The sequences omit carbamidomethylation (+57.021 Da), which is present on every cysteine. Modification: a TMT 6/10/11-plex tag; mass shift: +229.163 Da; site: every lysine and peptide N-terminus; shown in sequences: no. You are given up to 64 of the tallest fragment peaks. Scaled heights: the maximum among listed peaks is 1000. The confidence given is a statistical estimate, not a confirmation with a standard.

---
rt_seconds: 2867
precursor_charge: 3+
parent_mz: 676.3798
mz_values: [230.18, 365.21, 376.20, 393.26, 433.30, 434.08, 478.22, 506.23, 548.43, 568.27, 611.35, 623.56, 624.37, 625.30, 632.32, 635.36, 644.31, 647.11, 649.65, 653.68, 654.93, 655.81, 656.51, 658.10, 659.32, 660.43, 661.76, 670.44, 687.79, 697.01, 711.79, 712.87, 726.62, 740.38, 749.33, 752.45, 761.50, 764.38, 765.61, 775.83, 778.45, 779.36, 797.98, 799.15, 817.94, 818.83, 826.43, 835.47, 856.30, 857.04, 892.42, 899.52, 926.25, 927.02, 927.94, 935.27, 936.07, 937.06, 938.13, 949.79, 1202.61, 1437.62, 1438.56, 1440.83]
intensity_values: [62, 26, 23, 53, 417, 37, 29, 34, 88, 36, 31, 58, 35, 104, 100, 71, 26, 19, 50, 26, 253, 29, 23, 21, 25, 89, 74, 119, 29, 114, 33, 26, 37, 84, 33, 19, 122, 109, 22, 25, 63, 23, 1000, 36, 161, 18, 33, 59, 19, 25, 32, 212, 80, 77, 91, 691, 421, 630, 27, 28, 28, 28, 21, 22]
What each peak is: 376.20 -> y1 | 433.30 -> y2 | 548.43 -> y3 | 778.45 -> y5 | 568.27 -> y6²⁺ | 632.32 -> y7²⁺ | 697.01 -> y8²⁺ | 761.50 -> y9²⁺ | 393.26 -> b1 | 506.23 -> b2 | 635.36 -> b3 | 764.38 -> b4 | 892.42 -> b5 | 625.30 -> b6²⁺ | 740.38 -> b8²⁺ | 797.98 -> b9²⁺ | 826.43 -> b10²⁺ | 659.32 -> y4-H2O | 660.43 -> y4-NH3 | 365.21 -> a1 | 670.44 -> precursor-H2O³⁺ | 779.36 -> y5 isotope
Possible peptides:
- YLEEQKTEN[+0.9840]GK, almost certain
Modified residues: deamidation on N9 | Molecular formula: C81[13C]12H150N17[15N]3O29 | Calculated monoisotopic mass: 2026.1191 Da | Error: -0.8 ppm | Backbone bonds with an ion: 9 of 10 | Organism: Homo sapiens | Neutral mass: 2026.118 Da

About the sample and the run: Sample from Homo sapiens. The sample: fraction: 18. Proteins were subjected to digestion with trypsin. Acquisition: CID on Orbitrap Fusion Lumos. Low-resolution MS/MS; allow 0.5 m/z on fragment masses.